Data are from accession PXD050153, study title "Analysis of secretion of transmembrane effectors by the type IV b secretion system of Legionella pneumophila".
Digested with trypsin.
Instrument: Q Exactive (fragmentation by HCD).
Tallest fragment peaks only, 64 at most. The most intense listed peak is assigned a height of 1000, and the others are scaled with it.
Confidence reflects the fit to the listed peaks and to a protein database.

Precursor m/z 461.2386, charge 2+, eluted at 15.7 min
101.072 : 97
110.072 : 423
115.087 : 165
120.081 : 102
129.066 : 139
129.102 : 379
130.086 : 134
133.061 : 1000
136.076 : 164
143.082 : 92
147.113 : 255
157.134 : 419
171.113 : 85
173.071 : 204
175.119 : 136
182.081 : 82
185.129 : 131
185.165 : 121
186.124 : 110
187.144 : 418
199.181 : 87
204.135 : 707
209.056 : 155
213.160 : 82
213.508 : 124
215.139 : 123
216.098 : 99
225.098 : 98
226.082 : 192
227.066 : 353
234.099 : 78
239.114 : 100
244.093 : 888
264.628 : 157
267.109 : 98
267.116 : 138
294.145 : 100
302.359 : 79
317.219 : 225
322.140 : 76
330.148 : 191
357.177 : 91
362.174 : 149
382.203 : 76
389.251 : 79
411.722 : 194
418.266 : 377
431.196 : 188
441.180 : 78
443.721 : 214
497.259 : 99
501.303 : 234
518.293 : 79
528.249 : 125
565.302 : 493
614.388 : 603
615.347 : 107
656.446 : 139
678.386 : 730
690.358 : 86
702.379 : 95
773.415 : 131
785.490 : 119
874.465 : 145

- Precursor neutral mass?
  It comes to 920.463 Da, via (m/z − 1.00728) × 2.

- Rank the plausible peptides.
  DQLM[+15.9949]TLGK 99%

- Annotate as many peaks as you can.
  y1 = 147.11 | y2 = 204.14 | y3 = 317.22 | y4 = 418.27 | y5 = 565.30 | y6 = 678.39 | b2 = 244.09 | b3 = 357.18 | y1-H2O = 129.10 | y1-NH3 = 130.09 | y2-H2O = 186.12 | y5-CH4SO = 501.30 | y6-CH4SO = 614.39 | b2-H2O = 226.08 | b2-NH3 = 227.07 | a2 = 216.10 | internal-LM[+15.9949]T = 362.17 | immonium Q = 101.07

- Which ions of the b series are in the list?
  b2 and b3.

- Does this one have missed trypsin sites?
  Count: 0.

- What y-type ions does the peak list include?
  y1, y2, y3, y4, y5 and y6.

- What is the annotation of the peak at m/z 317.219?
  The peak at m/z 317.219 is the ion y3, which here means the last 3 residues (LGK), charge 1+.